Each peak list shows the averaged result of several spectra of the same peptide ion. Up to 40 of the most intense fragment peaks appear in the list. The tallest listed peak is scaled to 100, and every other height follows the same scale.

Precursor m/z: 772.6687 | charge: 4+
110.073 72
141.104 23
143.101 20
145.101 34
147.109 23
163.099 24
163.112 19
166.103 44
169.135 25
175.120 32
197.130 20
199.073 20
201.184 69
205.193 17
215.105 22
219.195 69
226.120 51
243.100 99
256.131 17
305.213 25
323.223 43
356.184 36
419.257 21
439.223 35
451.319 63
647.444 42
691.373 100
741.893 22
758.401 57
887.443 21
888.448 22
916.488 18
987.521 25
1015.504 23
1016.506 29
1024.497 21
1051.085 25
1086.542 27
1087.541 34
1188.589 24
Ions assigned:
int(APG) 226.12
int(PGT) 256.13
intact tag 305.21
b_1 419.26
y_1 451.32
y_3 647.44
b_4 691.37
b_6 916.49
b_7 987.52
y_17++ 1051.09
Proposed sequence: [iTRAQ8plex]-NTGNPQAPGTLIGASRDEDELPVK[iTRAQ8plex] [probable, 90%]
Modifications: an iTRAQ 8-plex tag on the N-terminus and an iTRAQ 8-plex tag on K24
Calculated mass: 3086.6458 Da
Matched intensity: 27%
Source protein: Bifunctional aspartokinase/homoserine dehydrogenase 1 (thrA, P00561)
Location: 284-307
Protein's organism: Escherichia coli

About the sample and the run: Organism of origin: Escherichia coli. Spectra were acquired by HCD fragmentation.